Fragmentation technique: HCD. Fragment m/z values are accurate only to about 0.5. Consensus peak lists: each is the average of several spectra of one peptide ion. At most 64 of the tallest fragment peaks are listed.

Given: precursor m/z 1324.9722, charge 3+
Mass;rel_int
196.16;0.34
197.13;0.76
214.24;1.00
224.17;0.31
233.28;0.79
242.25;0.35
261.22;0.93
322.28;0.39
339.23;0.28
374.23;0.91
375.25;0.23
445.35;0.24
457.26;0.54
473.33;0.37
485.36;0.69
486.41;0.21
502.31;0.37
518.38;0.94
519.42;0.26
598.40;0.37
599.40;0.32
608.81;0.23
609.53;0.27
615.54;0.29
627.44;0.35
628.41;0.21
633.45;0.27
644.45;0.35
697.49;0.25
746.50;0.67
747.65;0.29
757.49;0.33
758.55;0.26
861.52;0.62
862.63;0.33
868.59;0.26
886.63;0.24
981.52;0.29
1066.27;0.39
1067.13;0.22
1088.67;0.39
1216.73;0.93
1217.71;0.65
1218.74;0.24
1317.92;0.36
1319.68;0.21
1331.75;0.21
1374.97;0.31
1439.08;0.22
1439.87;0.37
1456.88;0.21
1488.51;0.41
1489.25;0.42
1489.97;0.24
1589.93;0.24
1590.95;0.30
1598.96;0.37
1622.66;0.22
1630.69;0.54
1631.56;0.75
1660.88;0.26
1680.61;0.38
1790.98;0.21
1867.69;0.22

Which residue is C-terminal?
Residue: lysine (K).

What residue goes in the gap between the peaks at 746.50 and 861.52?
Between the peaks lies a gap of 115.02, matching aspartate (D), for which the residue mass is 115.03.

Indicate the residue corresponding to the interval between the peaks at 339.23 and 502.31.
Spacing 163.08 -> tyrosine (Y), residue mass 163.06.

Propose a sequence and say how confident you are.
QLPYLVGNIVEILEM[Oxidation]NPEDEAEEDGANIDLDSQRK (very high)

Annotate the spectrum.
518.38 [y4], 633.45 [y5], 746.50 [y6], 861.52 [y7], 1088.67 [y9], 1216.73 [y11], 608.81 [y11++], 1331.75 [y12], 1589.93 [y14], 1660.88 [y15], 1066.27 [y19++], 1317.92 [y23++], 1439.08 [y25++], 1488.51 [y26++], 1630.69 [y29++], 242.25 [b2], 339.23 [b3], 502.31 [b4], 224.17 [b2-H2O], 322.28 [b3-NH3], 598.40 [b5-NH3], 697.49 [b6-NH3], 868.59 [b8-NH3], 981.52 [b9-NH3], 214.24 [a2], 615.54 [b5 or y5-H2O], 519.42 [y4 isotope], 747.65 [y6 isotope], 862.63 [y7 isotope], 1217.71 [y11 isotope], 1590.95 [y14 isotope]